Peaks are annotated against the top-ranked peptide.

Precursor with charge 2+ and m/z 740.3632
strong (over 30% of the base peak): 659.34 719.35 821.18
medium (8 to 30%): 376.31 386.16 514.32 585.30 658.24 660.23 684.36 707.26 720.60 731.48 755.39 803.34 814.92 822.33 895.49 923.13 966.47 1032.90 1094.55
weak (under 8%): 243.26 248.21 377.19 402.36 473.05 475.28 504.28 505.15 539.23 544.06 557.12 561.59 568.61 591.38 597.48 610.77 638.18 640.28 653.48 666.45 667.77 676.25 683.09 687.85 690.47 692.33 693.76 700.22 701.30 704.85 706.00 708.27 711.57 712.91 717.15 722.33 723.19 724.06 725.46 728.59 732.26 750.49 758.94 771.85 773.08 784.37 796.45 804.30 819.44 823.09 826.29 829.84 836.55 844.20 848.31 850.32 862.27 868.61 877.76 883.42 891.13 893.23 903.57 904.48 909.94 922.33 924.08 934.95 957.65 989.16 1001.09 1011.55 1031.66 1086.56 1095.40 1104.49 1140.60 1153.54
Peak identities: 376.31 is y1 +K[+229.1629] | 475.28 is y2 +V | 659.34 is y4 +PS | 1153.54 is y8 | 557.12 is b4 | 658.24 is b5 +T | 821.18 is b6 +Y | 1104.49 is b9 +PSV | 803.34 is b6-H2O | 731.48 is p-H2O^2 | 377.19 is y1 13C | 660.23 is y4 13C | 804.30 is b6-H2O 13C
Leading candidate: YYDDTYPSVK[+229.1629]
Reliability: 0.99
Other candidates: none close
Mods: a TMT 6/10/11-plex tag on K10 | Elemental formula: C66[13C]4H99N12[15N]O22 | Error: -0.9 ppm | Organism: Homo sapiens | Measured neutral mass: 1478.712 Da

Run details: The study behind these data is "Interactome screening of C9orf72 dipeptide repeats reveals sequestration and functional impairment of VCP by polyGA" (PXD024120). The sample is from Homo sapiens. Experimental condition: strain: HEK293T; material: cells; extract: streptavidin pull-down of biotinylated proteins; mixed conditions: BioID2 alone, BioID2-polyGP, -polyGA, -polyPA, -polyGR, -polyPR, pools. enzyme=trypsin. Which instrument and fragmentation? Orbitrap Fusion Lumos and CID. Low-resolution MS/MS; allow 0.5 m/z on fragment masses.